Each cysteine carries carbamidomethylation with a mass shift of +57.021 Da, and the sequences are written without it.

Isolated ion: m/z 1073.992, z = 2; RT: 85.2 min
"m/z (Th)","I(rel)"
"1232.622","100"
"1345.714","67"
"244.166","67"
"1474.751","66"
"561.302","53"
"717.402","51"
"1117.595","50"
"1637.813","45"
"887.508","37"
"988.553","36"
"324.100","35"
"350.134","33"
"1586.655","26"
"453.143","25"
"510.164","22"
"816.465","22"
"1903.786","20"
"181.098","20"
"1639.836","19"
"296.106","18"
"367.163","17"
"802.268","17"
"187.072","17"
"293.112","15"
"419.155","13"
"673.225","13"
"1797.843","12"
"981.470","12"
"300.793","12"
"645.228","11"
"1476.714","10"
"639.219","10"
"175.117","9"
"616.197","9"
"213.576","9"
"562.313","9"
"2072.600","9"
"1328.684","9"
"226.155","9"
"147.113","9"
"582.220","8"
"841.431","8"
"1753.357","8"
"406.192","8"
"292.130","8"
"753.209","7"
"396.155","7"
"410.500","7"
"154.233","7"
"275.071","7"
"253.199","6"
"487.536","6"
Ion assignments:
- y1 +K, 147.113
- y2 +P, 244.166
- y5 +PGY, 561.302
- y6 +R, 717.402
- y7 +V, 816.465
- y8 +A, 887.508
- y9 +T, 988.553
- y10 +E, 1117.595
- y11 +D, 1232.622
- y12 +L, 1345.714
- y13 +E, 1474.751
- y14 +Y, 1637.813
- y15 +C, 1797.843
- b2 +GE, 187.072
- b3 +Y, 350.134
- b4 +C, 510.164
- b5 +Y, 673.225
- b6 +E, 802.268
- y2-18, 226.155
- y12-17, 1328.684
- a5, 645.228
- EY internal, 293.112
- YC-28 internal, 296.106
- YC internal, 324.100
- EYC internal, 453.143
Sequence: GEYCYELDETAVRPGYPK
Certainty: confident
Other candidates: none found
PTMs: only the fixed ones; Monoisotopic mass: 2145.9677 Da; Intensity explained: 74%; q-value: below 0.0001; Protein match: Aa1018 (Vtn, Q7TQ11); Protein positions: 184-201; Organism: Rattus norvegicus; Residues whose order the peaks leave open: G1-E2, P14-Y16

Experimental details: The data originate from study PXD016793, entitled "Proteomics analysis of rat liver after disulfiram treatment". The sample derives from Rattus norvegicus. Experimental condition: strain: Sprague-Dawley; material: liver; treatment: disulfiram; dose: 100 mg/kg body weight; medium: standard diet; time: 12 weeks. Protein digestion was performed with trypsin. MS/MS on Q Exactive, fragmentation by HCD.